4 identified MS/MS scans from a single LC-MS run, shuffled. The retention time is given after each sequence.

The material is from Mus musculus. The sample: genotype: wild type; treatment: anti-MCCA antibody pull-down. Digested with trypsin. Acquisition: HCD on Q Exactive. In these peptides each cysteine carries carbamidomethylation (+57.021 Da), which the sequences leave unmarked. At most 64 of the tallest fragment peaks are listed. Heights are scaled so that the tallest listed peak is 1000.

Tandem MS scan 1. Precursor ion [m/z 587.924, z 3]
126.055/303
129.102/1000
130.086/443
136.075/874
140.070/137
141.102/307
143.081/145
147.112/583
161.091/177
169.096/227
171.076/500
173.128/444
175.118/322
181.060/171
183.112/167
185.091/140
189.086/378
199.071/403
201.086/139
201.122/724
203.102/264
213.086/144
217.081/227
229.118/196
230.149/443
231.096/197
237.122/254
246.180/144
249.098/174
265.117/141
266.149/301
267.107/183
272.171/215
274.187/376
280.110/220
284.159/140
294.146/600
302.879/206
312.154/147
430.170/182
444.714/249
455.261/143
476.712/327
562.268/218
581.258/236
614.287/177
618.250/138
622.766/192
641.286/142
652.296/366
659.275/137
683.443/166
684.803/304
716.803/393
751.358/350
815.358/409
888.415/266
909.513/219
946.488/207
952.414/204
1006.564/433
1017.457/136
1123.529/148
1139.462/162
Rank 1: ESLSTYEHYASAEM(ox)K
Conf.: firm
Lower-ranked matches: none
Ions assigned: 147.112 (y1 +K), 294.146 (y2 +M(ox)), 581.258 (y5 +SAE), 652.296 (y6 +A), 815.358 (y7 +Y), 952.414 (y8 +H), 476.712 (y8++), 622.766 (y10++ +YE), 716.803 (y12++ +ST), 217.081 (b2 +ES), 129.102 (y1-H2O), 130.086 (y1-NH3), 230.149 (y2-CH4SO), 751.358 (y7-CH4SO), 888.415 (y8-CH4SO), 444.714 (y8-CH4SO++), 1017.457 (y9-CH4SO), 684.803 (y12-CH4SO++), 199.071 (b2-H2O), 312.154 (b3-H2O), 189.086 (a2), 430.170 (int YEH), 136.075 (Y immonium)
Elution time: 17.3 minutes

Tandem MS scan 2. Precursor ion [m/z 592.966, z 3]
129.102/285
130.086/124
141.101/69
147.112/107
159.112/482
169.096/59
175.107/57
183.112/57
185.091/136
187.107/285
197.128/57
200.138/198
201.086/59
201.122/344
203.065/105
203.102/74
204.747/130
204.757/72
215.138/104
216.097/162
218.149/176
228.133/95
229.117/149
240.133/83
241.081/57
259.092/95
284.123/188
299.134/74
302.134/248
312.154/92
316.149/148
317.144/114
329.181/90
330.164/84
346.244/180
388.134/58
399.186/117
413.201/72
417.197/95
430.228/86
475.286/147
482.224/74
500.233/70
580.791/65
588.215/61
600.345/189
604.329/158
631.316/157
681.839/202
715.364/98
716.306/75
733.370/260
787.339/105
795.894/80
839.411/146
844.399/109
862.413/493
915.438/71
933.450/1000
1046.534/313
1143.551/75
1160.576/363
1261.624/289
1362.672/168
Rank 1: VSDLTTNLAEEEEKAK
Conf.: firm
Lower-ranked matches: none
Ions assigned: 147.112 (y1 +K), 218.149 (y2 +A), 346.244 (y3 +K), 475.286 (y4 +E), 604.329 (y5 +E), 733.370 (y6 +E), 862.413 (y7 +E), 933.450 (y8 +A), 1046.534 (y9 +L), 1160.576 (y10 +N), 580.791 (y10++), 1261.624 (y11 +T), 631.316 (y11++), 1362.672 (y12 +T), 681.839 (y12++), 795.894 (y14++ +DL), 839.411 (y15++ +S), 187.107 (b2 +VS), 302.134 (b3 +D), 129.102 (y1-H2O), 130.086 (y1-NH3), 200.138 (y2-H2O), 201.122 (y2-NH3), 715.364 (y6-H2O), 844.399 (y7-H2O), 915.438 (y8-H2O), 1143.551 (y10-NH3), 169.096 (b2-H2O), 284.123 (b3-H2O), 159.112 (a2), 175.107 (int TT-CO), 185.091 (int TT-H2O), 197.128 (int LT-H2O), 201.086 (int AE), 203.065 (int SD), 203.102 (int TT), 215.138 (int LT), 216.097 (int TN), 228.133 (int NL), 229.117 (int DL), 241.081 (int EE-H2O), 259.092 (int EE), 299.134 (int TTN-H2O), 312.154 (int DLT-H2O), 316.149 (int SDL), 317.144 (int TTN), 329.181 (int TNL), 330.164 (int DLT), 388.134 (int EEE), 417.197 (int SDLT), 430.228 (int LTTN)
Elution time: 17.8 minutes

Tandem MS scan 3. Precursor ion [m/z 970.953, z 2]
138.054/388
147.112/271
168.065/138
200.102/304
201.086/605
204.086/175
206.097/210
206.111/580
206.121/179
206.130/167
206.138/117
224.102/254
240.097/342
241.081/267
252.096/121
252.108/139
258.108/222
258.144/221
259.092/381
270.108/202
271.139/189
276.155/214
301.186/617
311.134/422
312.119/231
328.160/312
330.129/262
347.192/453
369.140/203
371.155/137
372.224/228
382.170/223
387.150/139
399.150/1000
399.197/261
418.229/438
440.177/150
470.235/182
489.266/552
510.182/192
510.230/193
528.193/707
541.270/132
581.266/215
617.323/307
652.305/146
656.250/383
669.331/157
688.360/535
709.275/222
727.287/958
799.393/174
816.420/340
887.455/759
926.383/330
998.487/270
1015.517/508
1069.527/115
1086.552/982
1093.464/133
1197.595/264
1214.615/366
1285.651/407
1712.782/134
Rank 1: (pyro)-QSAEEQAQAQAQAQAAAEK
Conf.: firm
Lower-ranked matches: none
Ions assigned: 147.112 (y1 +K), 276.155 (y2 +E), 347.192 (y3 +A), 418.229 (y4 +A), 489.266 (y5 +A), 617.323 (y6 +Q), 688.360 (y7 +A), 816.420 (y8 +Q), 887.455 (y9 +A), 1015.517 (y10 +Q), 1086.552 (y11 +A), 1214.615 (y12 +Q), 1285.651 (y13 +A), 270.108 (b3 +(pyro)-QSA), 399.150 (b4 +E), 528.193 (b5 +E), 656.250 (b6 +Q), 727.287 (b7 +A), 926.383 (b9 +QA), 258.144 (y2-H2O), 799.393 (y8-NH3), 998.487 (y10-NH3), 1069.527 (y11-NH3), 252.096 (b3-H2O), 510.182 (b5-H2O), 709.275 (b7-H2O), 371.155 (a4), 200.102 (int QA), 201.086 (int AE), 240.097 (int EQ-H2O), 241.081 (int EE-H2O), 258.108 (int EQ), 259.092 (int EE), 271.139 (int AQA), 312.119 (int AEE-H2O), 328.160 (int QAQ), 330.129 (int AEE), 369.140 (int EEQ-H2O), 387.150 (int EEQ), 399.197 (int QAQA)
Elution time: 17.5 minutes

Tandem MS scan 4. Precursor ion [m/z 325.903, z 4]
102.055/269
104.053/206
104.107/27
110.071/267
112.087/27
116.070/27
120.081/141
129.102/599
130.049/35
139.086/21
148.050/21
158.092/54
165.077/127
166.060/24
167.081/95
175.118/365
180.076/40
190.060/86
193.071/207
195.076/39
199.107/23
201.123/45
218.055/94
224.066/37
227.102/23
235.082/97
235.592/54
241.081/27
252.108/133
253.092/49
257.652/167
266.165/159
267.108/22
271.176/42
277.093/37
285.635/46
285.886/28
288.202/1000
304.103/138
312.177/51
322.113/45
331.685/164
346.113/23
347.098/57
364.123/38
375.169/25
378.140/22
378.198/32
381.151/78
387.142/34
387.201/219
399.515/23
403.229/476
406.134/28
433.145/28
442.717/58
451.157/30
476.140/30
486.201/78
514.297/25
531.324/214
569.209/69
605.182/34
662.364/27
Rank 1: NHEEEMKDLR
Conf.: firm
Lower-ranked matches: none
Ions assigned: 175.118 (y1 +R), 288.202 (y2 +L), 403.229 (y3 +D), 531.324 (y4 +K), 266.165 (y4++), 662.364 (y5 +M), 331.685 (y5++), 252.108 (b2 +NH), 381.151 (b3 +E), 158.092 (y1-NH3), 271.176 (y2-NH3), 514.297 (y4-NH3), 257.652 (y4-NH3++), 387.201 (y6-H2O++), 235.082 (b2-NH3), 364.123 (b3-NH3), 267.108 (int HE), 375.169 (int MKD), 102.055 (E immonium), 104.053 (M immonium), 110.071 (H immonium), 112.087 (R-NH3 immonium)
Elution time: 7.7 minutes